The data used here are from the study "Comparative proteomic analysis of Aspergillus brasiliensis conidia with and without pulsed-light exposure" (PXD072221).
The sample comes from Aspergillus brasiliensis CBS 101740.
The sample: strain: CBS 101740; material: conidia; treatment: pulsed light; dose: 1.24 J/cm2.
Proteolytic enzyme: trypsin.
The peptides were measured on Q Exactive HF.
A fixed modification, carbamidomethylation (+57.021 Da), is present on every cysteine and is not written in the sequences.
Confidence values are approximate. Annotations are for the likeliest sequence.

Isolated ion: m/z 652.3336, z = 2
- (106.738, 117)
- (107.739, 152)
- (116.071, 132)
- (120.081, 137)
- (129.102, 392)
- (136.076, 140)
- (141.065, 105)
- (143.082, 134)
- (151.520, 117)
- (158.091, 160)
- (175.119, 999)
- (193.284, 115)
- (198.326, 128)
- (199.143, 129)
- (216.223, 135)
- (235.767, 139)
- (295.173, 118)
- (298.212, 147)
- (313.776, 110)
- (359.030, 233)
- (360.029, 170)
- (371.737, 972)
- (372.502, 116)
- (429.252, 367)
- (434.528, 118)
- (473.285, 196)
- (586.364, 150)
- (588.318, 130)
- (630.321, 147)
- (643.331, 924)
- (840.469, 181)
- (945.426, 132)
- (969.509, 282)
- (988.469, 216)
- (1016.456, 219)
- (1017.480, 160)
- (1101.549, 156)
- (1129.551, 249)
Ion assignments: y1 (175.119), y4 (473.285), y5 (586.364), y6 2+ (371.737), y7 2+ (429.252), b8 (945.426), b9 (1016.456), b10 (1129.551), y1-NH3 (158.091), y7-NH3 (840.469), y8-NH3 (969.509), a9 (988.469), a10 (1101.549), precursor-H2O 2+ (643.331)
ID: (+42.01)-SSTEDRLNALR
Conf.: 0.99
Mods: acetylation on the N-terminus | Elemental formula: C52H90N18O21 | Monoisotopic mass: 1302.6528 Da | Bonds covered: 7 of 10 | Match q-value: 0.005 | Source protein: Conidiation protein 6 (ASPBRDRAFT_200593, A0A1L9U5T2) | Position in protein: 2-12 | Protein's organism: Aspergillus brasiliensis | Precursor neutral mass: 1302.653 Da